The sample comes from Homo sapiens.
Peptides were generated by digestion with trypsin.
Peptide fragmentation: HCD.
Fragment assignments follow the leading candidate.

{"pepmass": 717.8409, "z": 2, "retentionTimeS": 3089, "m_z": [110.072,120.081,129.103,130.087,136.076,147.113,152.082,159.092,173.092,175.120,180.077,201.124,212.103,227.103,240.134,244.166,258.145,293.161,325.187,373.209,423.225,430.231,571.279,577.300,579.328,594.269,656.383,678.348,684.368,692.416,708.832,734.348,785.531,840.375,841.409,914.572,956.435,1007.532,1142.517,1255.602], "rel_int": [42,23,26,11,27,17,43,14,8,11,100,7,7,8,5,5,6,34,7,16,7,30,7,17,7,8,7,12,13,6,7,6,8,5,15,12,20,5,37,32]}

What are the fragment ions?
180.077 b1, 152.082 a1, 110.072 imm H, 1142.517 y9, 293.161 b2, 1255.602 y10, 430.231 y4, 136.076 imm Y, 129.103 y1-H2O, 120.081 imm F, 956.435 y8, 577.300 y5, 147.113 y1, 373.209 y3, 841.409 y7, 159.092 imm W, 678.348 y6, 130.087 y1-NH3, 594.269 b4, 227.103 int. PE, 708.832 precursor-H2O(2+), 258.145 y2-H2O, 840.375 b6-H2O

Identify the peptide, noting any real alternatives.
{"[Acetyl]-HLWDYTFGPEK": "99%"}

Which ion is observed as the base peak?
The m/z 180.077 peak is b1, meaning the first residue (H), charge 1+.

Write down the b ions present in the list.
b1, b2 and b4.

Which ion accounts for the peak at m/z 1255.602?
m/z 1255.602 corresponds to y10, i.e. the last 10 residues (LWDYTFGPEK), charge 1+.

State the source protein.
Actin-related protein 2 (ACTR2, P61160), residues 87 to 97.